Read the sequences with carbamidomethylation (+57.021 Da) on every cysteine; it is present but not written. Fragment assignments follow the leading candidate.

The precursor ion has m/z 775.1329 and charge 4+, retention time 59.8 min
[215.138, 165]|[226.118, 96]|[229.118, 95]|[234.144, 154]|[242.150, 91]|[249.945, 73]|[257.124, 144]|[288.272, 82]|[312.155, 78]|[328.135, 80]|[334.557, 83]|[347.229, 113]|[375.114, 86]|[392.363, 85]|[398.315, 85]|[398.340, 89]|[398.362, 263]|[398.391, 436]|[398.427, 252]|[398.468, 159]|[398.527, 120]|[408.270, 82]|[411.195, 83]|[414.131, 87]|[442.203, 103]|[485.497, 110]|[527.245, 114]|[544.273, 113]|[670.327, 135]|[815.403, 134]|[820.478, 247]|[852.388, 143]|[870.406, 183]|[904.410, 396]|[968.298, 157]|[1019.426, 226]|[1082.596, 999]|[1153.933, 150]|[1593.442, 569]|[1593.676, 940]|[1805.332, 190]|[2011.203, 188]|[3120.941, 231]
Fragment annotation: y(2)+ +SK (234.144); y(3)+ +L (347.229); y(8)+ (820.478); b(3)+ +NAA (257.124); b(5)+ +GQ (442.203); b(9)+ (870.406); y(4)-NH3++ (215.138); b(9)-H2O+ (852.388)
Assignment: NAAGQVQSNVVELQCNADEHIVTSSVLSK, probability 60%; alternatively something unlisted, probability 40%
Observed mass: 3096.502 Da

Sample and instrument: Source organism: Schistosoma mansoni. Protease for the digest: trypsin. Note that the instrument was Q Exactive HF.